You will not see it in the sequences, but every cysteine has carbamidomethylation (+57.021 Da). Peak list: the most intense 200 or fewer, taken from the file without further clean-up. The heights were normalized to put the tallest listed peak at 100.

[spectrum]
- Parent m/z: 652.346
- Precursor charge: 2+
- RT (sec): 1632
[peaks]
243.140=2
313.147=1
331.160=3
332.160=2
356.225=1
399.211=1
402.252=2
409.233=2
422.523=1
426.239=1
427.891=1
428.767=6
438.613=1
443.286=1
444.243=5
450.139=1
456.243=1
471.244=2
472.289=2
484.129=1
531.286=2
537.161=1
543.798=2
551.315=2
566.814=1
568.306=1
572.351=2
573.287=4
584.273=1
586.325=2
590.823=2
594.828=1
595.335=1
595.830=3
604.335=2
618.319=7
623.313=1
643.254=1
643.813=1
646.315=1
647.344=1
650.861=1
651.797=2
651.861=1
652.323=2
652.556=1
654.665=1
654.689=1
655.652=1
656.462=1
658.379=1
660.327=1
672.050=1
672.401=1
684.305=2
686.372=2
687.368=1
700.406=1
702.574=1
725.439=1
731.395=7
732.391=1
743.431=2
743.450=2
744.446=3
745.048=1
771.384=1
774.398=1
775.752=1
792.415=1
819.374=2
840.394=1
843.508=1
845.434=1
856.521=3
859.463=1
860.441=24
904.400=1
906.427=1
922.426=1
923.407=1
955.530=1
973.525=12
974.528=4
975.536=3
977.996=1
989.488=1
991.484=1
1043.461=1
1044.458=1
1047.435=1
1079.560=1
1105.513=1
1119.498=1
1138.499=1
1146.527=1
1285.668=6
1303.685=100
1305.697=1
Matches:
* N[Deamidated]SKIEISELNR: 0.98
PTMs: deamidation on N1 | Chemical formula: C54H94N16O21 | Theoretical neutral mass: 1302.6779 Da | Intensity explained: 66% | Cleavages seen: 7 of 10 | Taxon: Homo sapiens | Measured neutral mass: 1302.677 Da | Order not fixed by the main ion series: E8-R11
Annotation:
m/z 1303.685: prec
m/z 860.441: y7
m/z 973.525: y8
m/z 618.319: y5
m/z 731.395: y6
m/z 444.243: b4
m/z 573.287: b5
m/z 974.528: y8 13C
m/z 331.160: b3
m/z 975.536: y8 13C2
m/z 551.315: y9++
m/z 531.286: y4
m/z 586.325: y10-NH3++
m/z 686.372: b6
m/z 332.160: b3 13C
m/z 426.239: b4-H2O
m/z 658.379: a6
m/z 313.147: b3-H2O
m/z 955.530: y8-H2O
m/z 594.828: y10++

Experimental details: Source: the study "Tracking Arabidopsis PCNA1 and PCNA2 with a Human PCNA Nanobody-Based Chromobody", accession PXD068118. The sample was sourced from Arabidopsis thaliana. Sample details: material: flower buds; treatment: pull-down with RFP-Trap; extract: formaldehyde cross-linked RFP-Trap immunoprecipitate. The proteins had been digested by trypsin. Recorded on timsTOF Pro 2.